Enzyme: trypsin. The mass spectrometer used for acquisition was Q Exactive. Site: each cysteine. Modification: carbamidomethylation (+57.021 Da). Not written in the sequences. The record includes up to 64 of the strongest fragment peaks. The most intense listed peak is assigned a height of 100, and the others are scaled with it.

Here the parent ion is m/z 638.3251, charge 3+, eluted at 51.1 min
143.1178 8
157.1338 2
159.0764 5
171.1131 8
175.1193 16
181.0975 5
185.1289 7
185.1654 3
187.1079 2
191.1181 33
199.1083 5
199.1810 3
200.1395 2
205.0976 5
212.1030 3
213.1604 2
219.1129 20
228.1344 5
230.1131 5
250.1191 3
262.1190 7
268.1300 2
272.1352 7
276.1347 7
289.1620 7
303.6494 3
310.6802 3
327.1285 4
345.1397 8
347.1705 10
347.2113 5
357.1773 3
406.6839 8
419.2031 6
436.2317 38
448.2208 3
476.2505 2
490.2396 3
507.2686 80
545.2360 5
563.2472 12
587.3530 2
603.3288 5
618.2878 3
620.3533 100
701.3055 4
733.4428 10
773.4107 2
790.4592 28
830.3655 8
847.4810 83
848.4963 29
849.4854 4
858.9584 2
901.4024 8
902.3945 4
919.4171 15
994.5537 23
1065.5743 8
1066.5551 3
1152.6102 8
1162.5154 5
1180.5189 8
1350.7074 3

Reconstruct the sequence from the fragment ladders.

For the precursor at m/z 638.3251 in charge state 3+, the neutral mass is 1911.953 Da.

The y-ion series, read from the C-terminus, with a start of 19.018 (water plus a proton):
y1 175.1193: +156.1015 = R
y2 289.1620: +114.0427 = N
y3 436.2317: +147.0697 = F
y4 507.2686: +71.0369 = A
y5 620.3533: +113.0847 = L/I
y6 733.4428: +113.0895 = L/I
y7 790.4592: +57.0164 = G
y8 847.4810: +57.0218 = G
y9 994.5537: +147.0727 = F
y11 1152.6102: +158.0565 = possibly A + S, or G + T
y13 1350.7074: +198.0972 = possibly P + T
The whole peptide (MH+) lies 562.25 above the last y ion, matching unidentified residues

Start at 1.007 (a proton) and follow the b series from the N-terminus:
b2 219.1129: +218.1056 = possibly A + F
b3 347.1705: +128.0576 = Q
b4 448.2208: +101.0503 = T
b5 563.2472: +115.0264 = D
b? 919.4171: +356.1699 = unidentified residues
b? 1180.5189: +261.1018 = possibly F + N

Together the steps give <gap 218.1056>QTD<gap 198.0972><gap 158.0565>FGGLLAFNR, with each open stretch written as its mass. Read L as L or I.

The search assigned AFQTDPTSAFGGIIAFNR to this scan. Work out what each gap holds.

The gap of 218.1056 is AF, calculated 218.106.
The gap of 198.0972 is PT, calculated 198.100.
The gap of 158.0565 is SA, calculated 158.069.
The peptide's calculated mass is 1911.948 Da.

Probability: 99%
Peak annotations: [(620.3533, "y5"), (847.4810, "y8"), (507.2686, "y4"), (436.2317, "y3"), (191.1181, "a2"), (790.4592, "y7"), (994.5537, "y9"), (219.1129, "b2"), (175.1193, "y1"), (919.4171, "b9"), (563.2472, "b5"), (347.1705, "b3"), (733.4428, "y6"), (830.3655, "b8-H2O"), (345.1397, "internal QTD"), (901.4024, "b9-H2O"), (171.1131, "internal GI"), (143.1178, "internal GI-CO"), (1180.5189, "b12"), (1152.6102, "y11"), (262.1190, "internal FN"), (272.1352, "y2-NH3"), (276.1347, "internal FQ"), (289.1620, "y2"), (185.1289, "internal IA"), (419.2031, "y3-NH3"), (545.2360, "b5-H2O"), (159.0764, "internal SA"), (230.1131, "internal QT"), (205.0976, "internal FG"), (603.3288, "y5-NH3"), (228.1344, "internal GGI"), (181.0975, "internal PT-H2O"), (199.1083, "internal PT"), (1162.5154, "b12-H2O"), (902.3945, "b9-NH3"), (327.1285, "internal QTD-H2O"), (448.2208, "b4"), (490.2396, "y4-NH3"), (310.6802, "y5^2"), (1350.7074, "y13"), (357.1773, "internal PTSA"), (212.1030, "internal QT-H2O"), (157.1338, "internal IA-CO")]